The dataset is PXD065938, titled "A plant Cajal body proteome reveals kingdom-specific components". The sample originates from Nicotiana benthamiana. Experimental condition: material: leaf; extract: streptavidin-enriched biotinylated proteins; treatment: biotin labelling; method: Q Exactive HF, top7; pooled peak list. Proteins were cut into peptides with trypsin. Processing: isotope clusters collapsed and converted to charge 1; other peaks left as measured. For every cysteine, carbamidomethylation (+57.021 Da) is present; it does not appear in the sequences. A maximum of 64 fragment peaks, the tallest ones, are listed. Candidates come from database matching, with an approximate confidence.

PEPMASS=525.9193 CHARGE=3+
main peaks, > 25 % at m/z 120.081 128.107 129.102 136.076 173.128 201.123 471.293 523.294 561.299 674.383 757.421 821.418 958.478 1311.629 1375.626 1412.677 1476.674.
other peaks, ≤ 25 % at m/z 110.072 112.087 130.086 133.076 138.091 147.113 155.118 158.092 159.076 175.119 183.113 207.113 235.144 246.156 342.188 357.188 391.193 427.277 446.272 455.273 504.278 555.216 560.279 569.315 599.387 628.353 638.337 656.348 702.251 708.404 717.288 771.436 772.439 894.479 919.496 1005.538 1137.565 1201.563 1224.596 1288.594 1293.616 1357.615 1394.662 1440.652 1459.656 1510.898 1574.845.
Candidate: VTSSNEHM(ox)LGLESR
Confidence: near certain
Competing matches: none in contention
Elemental formula: C63H106N20O25S
Monoisotopic mass: 1574.7359 Da
Matched intensity: 55%
Bonds covered: 11 of 13
Precursor neutral mass: 1574.736 Da
Residues whose order the peaks leave open: N5-E6, E12-S13
Interpreted peaks: y12 1375.63, a2 173.13, y12-CH4SO 1311.63, y13 1476.67, b2 201.12, y13-CH4SO 1412.68, y5 561.30, y6 674.38, y8 958.48, y7-CH4SO 757.42, y7 821.42, y11 1288.59, y1 175.12, y12-H2O 1357.62, y3 391.19, H immonium 110.07, b2-H2O 183.11, y11-CH4SO 1224.60, y8-CH4SO 894.48, y10 1201.56, y4 504.28, y13-NH3 1459.66, y1-NH3 158.09, y10-CH4SO 1137.57, R-NH3 immonium 112.09